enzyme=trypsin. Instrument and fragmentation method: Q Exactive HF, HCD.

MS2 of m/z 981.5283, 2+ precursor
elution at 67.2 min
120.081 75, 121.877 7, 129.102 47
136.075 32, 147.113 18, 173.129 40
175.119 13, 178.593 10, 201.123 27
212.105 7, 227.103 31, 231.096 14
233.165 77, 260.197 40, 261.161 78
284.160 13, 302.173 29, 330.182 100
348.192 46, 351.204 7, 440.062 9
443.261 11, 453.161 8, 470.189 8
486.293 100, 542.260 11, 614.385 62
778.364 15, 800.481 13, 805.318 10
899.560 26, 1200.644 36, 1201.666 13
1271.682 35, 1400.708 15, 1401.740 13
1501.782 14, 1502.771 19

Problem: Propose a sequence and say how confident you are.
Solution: FLSITEAGEDVSVKPEIK
Assignment confidence: firm

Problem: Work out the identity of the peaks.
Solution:
147.113  y(1)+
260.197  y(2)+
486.293  y(4)+
614.385  y(5)+
800.481  y(7)+
899.560  y(8)+
1200.644  y(11)+
1271.682  y(12)+
1400.708  y(13)+
1501.782  y(14)+
261.161  b(2)+
348.192  b(3)+
129.102  y(1)-H2O+
330.182  b(3)-H2O+
443.261  b(4)-H2O+
233.165  a(2)+
173.129  int. LS-CO
201.123  int. LS
227.103  int. PE
231.096  int. TE
284.160  int. SIT-H2O
302.173  int. SIT
120.081  Imm-F

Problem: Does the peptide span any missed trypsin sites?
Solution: No.

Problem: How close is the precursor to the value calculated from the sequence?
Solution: The mass error is +3.2 ppm, as the calculated m/z is 981.5251.

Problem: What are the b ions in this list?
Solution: b2 and b3.

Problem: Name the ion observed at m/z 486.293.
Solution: Ion: y(4)+. m/z: 486.293. Corresponds to the last 4 residues (PEIK), charge 1+.